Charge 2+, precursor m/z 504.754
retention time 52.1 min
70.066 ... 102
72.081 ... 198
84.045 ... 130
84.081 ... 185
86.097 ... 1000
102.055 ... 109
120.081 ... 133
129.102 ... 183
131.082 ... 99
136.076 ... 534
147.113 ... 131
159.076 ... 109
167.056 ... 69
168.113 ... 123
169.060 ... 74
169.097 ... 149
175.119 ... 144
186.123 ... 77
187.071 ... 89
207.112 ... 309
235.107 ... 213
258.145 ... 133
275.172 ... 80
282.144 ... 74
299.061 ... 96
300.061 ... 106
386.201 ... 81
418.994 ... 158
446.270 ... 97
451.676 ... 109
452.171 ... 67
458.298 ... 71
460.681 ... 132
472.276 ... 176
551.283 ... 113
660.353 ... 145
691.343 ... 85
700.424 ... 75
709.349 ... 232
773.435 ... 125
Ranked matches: {"EGLGTFEQK": "99%"}
Modifications: none
Elemental formula: C44H69N11O16
Matched intensity: 47%
Backbone bonds with an ion: 5 of 8
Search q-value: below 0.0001
Source protein: Carboxymuconolactone decarboxylase-like domain-containing protein (BATR1942_14280, A0ABN3ZCR2)
Protein's organism: Bacillus atrophaeus
Neutral mass: 1007.493 Da
Residues the ladder does not order: E1-G2, G4-T5, F6-E7
Annotated peaks:
* 84.045 = imm. E-H2O
* 84.081 = imm. K-NH3
* 86.097 = imm. L/I
* 102.055 = a1
* 120.081 = imm. F
* 129.102 = y1-H2O
* 147.113 = y1
* 159.076 = a2
* 169.060 = b2-H2O
* 187.071 = b2
* 258.145 = y2-NH3
* 275.172 = y2
* 282.144 = b3-H2O
* 386.201 = y3-H2O
* 551.283 = y4
* 691.343 = y6-H2O
* 709.349 = y6

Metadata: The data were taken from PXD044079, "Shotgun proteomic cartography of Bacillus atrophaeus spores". Taxonomy: Bacillus atrophaeus ATCC 9372. Experimental condition: strain: ATCC 9372; material: spores; extract: SDS-PAGE single band, trypsin digest. Protease for the digest: trypsin. Instrument for these spectra: Q Exactive HF.